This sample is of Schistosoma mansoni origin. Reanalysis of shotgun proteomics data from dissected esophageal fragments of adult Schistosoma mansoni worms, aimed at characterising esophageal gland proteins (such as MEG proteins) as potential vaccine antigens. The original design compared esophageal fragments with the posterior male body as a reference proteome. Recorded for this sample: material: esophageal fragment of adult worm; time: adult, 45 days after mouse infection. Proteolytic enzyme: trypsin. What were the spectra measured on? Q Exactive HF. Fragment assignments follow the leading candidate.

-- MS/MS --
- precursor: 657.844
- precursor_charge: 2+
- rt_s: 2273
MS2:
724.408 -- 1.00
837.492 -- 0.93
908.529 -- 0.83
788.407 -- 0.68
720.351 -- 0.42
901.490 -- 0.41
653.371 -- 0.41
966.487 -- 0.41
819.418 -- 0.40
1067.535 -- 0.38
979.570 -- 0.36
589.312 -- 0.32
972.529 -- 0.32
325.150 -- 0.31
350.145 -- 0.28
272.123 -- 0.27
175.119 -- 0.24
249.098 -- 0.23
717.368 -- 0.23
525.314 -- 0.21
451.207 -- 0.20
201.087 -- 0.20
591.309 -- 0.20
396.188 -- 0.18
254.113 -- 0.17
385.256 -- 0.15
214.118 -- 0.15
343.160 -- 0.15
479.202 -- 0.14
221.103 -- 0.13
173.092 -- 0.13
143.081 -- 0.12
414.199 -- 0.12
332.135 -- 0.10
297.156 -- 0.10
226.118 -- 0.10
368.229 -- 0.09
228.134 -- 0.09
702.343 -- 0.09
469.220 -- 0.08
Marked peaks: {"175.119": "y1", "385.256": "y3", "589.312": "y5", "717.368": "y6", "788.407": "y7", "901.490": "y8", "972.529": "y9", "201.087": "b2", "272.123": "b3", "343.160": "b4", "414.199": "b5", "368.229": "y3-NH3", "525.314": "y5-CH4SO", "653.371": "y6-CH4SO", "724.408": "y7-CH4SO", "837.492": "y8-CH4SO", "908.529": "y9-CH4SO", "979.570": "y10-CH4SO", "254.113": "b3-H2O", "325.150": "b4-H2O", "396.188": "b5-H2O", "173.092": "a2", "214.118": "AAA internal"}
Suggested sequence: EAAAALAQGM[Oxidation]PLR, 99%
Molecular formula: C55H95N17O18S
Calculated mass: 1313.6762 Da
Explained intensity: 69%
Bond coverage: 9 of 12
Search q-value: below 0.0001